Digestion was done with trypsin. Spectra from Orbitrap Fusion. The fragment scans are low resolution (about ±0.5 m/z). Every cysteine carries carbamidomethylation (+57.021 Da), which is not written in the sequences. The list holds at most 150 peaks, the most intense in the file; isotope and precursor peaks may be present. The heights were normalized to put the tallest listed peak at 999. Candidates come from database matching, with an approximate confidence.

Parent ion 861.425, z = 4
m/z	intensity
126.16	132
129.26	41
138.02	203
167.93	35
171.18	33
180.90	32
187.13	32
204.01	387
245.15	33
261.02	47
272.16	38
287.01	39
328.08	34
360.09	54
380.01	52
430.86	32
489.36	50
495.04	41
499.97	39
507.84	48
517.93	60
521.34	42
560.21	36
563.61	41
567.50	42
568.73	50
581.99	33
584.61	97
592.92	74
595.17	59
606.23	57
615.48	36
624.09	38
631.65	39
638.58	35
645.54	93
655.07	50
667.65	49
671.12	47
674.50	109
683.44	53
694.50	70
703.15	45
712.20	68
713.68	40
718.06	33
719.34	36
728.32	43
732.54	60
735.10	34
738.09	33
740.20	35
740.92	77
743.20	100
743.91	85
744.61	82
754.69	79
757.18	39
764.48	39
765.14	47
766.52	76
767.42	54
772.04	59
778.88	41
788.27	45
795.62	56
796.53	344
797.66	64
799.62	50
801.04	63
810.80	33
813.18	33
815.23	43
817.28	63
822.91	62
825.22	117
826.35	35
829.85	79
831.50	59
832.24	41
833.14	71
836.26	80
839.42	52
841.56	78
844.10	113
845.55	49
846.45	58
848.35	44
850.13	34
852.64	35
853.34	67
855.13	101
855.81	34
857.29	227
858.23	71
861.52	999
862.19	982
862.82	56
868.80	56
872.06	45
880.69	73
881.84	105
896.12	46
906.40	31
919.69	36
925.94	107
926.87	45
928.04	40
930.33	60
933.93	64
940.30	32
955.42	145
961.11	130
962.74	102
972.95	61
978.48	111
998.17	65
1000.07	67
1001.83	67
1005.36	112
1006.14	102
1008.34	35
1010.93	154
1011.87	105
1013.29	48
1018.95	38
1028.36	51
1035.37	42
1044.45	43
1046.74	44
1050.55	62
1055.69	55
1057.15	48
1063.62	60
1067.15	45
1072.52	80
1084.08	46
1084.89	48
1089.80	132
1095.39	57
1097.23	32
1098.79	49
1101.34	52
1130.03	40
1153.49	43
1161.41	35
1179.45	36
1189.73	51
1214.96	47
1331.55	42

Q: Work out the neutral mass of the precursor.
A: Using (m/z − 1.00728) × 4, the mass is 3441.671 Da.

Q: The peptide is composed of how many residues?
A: Residue count: 32.

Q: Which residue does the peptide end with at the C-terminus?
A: Lysine, written K.

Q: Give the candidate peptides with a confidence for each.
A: {"AGGENNQEKPKPTAPYVAPIDQSANHTQHTNK": "99%"}

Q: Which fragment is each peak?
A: 261.02 y2, 728.32 y6, 857.29 precursor-H2O++++, 962.74 y17++, 1010.93 y18++, 1046.74 y19++, 1050.55 y9, 1089.80 b21++, 1097.23 y20++

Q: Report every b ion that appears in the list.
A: b21.